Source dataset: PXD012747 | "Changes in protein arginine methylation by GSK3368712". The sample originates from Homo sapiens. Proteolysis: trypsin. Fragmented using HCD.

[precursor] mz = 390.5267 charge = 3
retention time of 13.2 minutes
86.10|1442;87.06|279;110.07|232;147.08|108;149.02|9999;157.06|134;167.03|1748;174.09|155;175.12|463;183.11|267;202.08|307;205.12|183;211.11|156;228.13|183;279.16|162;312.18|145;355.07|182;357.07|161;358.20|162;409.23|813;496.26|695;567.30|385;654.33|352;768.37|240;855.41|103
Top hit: LNSSNSASPHR
P(correct): 99%
Alternative assignments: none close
Mods: none | Mass error: -0.2 ppm | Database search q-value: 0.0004 | Taxon: Homo sapiens | Observed mass: 1168.558 Da | Order not shown by the fragments: L1-N2
Interpreted peaks: immonium L/I (86.10), immonium N (87.06), immonium H (110.07), y1 (175.12), y3^2 (205.12), b2-17 (211.11), b2 (228.13), y2 (312.18), y3 (409.23), y4 (496.26), y5 (567.30), y6 (654.33), y7 (768.37), y8 (855.41)